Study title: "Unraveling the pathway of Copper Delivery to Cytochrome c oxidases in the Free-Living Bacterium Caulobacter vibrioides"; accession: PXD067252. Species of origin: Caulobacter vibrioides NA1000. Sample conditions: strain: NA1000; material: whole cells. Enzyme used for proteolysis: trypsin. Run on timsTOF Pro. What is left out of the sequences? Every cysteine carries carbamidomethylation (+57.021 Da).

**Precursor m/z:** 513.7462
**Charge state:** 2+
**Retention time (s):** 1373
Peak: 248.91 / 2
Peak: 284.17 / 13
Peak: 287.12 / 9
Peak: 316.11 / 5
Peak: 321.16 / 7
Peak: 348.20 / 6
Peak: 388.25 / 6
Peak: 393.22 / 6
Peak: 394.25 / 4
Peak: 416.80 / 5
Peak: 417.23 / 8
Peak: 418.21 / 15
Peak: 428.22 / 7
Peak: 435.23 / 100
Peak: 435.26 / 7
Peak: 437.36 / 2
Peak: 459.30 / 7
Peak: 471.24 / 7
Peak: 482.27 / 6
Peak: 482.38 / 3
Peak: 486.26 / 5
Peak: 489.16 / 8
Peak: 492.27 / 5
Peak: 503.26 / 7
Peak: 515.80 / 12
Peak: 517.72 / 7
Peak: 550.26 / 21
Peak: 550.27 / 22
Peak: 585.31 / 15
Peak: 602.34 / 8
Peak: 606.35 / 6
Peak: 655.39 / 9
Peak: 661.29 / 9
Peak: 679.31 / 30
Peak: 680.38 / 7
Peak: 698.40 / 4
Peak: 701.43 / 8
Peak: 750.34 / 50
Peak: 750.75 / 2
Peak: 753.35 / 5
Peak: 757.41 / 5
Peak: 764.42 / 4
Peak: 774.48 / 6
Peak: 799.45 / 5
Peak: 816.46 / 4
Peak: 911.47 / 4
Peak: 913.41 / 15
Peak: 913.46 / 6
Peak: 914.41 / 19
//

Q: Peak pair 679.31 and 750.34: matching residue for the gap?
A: The distance between the peaks is 71.03, which fits the residue mass of alanine (A), 71.04.

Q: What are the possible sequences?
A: IYAEDPYR
Conf.: high

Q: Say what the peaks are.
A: int AED at 316.11 | y2-NH3 at 321.16 | b3 at 348.20 | y3-H2O at 417.23 | y3-NH3 at 418.21 | y3 at 435.23 | y4 at 550.26 | y5-H2O at 661.29 | y5 at 679.31 | y6 at 750.34 | y7 at 913.41

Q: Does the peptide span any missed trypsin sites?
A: Missed cleavages: none.

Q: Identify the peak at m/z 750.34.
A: It is y6 at m/z 750.34: the last 6 residues (AEDPYR), charge 1+.